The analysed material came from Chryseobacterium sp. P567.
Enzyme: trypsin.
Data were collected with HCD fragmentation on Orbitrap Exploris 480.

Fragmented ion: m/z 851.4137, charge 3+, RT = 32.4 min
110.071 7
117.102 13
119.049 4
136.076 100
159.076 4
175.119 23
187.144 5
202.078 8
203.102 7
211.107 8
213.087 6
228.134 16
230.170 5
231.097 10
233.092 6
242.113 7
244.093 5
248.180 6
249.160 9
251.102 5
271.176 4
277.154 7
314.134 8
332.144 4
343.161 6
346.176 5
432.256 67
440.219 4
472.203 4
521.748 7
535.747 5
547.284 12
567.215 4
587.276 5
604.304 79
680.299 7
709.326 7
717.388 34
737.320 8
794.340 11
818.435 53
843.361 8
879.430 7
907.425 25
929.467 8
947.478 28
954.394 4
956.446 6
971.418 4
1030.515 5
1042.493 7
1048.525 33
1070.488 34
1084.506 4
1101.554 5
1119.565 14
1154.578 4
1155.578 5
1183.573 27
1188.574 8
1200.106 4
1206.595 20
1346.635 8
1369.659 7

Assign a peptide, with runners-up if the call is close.
1) VQDEAGHGLYLYSATETLGDGSIR (confidence 99%)

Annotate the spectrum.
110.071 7 imm. H
117.102 13 none
119.049 4 none
136.076 100 imm. Y
159.076 4 internal-SA
175.119 23 y1
187.144 5 none
202.078 8 none
203.102 7 internal-TE-CO
211.107 8 b2-NH3
213.087 6 internal-TE-H2O
228.134 16 b2
230.170 5 none
231.097 10 internal-TE
233.092 6 internal-YS-H2O
242.113 7 none
244.093 5 internal-QD
248.180 6 none
249.160 9 internal-LY-CO
251.102 5 internal-YS
271.176 4 y2-NH3
277.154 7 internal-LY
314.134 8 internal-TET-H2O
332.144 4 internal-TET
343.161 6 b3
346.176 5 none
432.256 67 y4
440.219 4 internal-YLY
472.203 4 b4
521.748 7 none
535.747 5 b10++
547.284 12 y5
567.215 4 none
587.276 5 y6-NH3
604.304 79 y6
680.299 7 none
709.326 7 a7
717.388 34 y7
737.320 8 b7
794.340 11 b8
818.435 53 y8
843.361 8 none
879.430 7 a9
907.425 25 b9
929.467 8 y9-H2O
947.478 28 y9
954.394 4 none
956.446 6 none
971.418 4 none
1030.515 5 y10-H2O
1042.493 7 a10
1048.525 33 y10
1070.488 34 b10
1084.506 4 none
1101.554 5 y11-H2O
1119.565 14 y11
1154.578 4 none
1155.578 5 a11
1183.573 27 b11
1188.574 8 y12-H2O
1200.106 4 none
1206.595 20 y12
1346.635 8 b12
1369.659 7 y13